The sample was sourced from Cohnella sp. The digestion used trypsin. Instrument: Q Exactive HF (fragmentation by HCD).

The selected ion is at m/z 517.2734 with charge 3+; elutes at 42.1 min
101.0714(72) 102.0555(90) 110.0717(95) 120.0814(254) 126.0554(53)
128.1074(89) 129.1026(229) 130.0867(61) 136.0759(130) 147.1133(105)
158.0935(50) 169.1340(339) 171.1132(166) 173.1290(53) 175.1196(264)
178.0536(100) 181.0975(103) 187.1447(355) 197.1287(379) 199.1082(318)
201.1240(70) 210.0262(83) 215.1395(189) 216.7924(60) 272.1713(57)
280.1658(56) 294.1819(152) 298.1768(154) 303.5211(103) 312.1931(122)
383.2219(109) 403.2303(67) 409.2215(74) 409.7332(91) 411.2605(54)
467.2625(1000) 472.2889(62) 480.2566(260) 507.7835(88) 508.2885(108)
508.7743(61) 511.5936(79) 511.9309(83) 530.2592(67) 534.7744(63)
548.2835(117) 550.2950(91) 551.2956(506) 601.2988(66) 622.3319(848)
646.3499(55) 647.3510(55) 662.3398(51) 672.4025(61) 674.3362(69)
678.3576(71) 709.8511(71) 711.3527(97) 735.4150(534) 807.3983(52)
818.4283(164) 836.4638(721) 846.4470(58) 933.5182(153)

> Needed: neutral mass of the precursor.
Multiplying (m/z − 1.00728) by 3 gives a neutral mass of 1548.798 Da.

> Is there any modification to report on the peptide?
No modification to report.

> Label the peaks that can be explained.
{"175.12": "y1", "403.23": "y3", "550.30": "y4", "678.36": "y5", "807.40": "y6", "711.35": "y11 2+", "158.09": "y1-NH3", "199.11": "b2-NH3", "511.59": "p-NH3 3+", "101.07": "imm(Q)", "102.06": "imm(E)", "120.08": "imm(F)", "511.93": "p-NH3 3+ iso1"}

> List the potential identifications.
1. KSREEIEQFLDR	confident

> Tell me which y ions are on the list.
y1, y3, y4, y5, y6 and y11.

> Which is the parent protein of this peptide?
Thioredoxin family protein (KB449_04785, A0ABT6TBQ5, Cohnella hashimotonis), residues 93 to 104.

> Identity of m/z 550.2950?
m/z 550.2950 represents y4, namely the last 4 residues (FLDR), charge 1+.

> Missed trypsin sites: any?
Yes, 2: after K1 and R3.